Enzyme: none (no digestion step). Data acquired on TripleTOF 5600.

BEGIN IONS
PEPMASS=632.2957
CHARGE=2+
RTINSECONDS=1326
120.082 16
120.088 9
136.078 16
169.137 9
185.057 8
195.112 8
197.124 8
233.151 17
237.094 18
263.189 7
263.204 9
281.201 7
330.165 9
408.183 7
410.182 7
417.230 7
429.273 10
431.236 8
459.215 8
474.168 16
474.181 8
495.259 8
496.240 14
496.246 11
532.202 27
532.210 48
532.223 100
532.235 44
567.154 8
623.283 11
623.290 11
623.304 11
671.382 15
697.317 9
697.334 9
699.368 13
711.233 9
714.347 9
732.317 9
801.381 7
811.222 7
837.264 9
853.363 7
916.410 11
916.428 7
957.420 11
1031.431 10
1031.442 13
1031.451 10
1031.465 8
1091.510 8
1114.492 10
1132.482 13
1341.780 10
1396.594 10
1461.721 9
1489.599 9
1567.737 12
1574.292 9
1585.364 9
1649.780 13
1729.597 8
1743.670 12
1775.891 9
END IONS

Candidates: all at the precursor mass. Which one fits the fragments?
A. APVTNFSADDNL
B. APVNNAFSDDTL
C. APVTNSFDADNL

Option B, APVNNAFSDDTL. Per candidate, the matched b and y ions number 1 for A, 8 for B and 1 for C.

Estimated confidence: very strong, 99%
Fragment ions: 120.082 F immonium, 233.151 y2, 330.165 y3-H2O, 496.246 b5, 532.223 y5-H2O, 623.290 precursor-H2O++, 697.317 y6, 697.334 b7-NH3, 714.347 b7, 801.381 b8, 916.410 b9, 1031.442 b10, 1114.492 b11-H2O, 1132.482 b11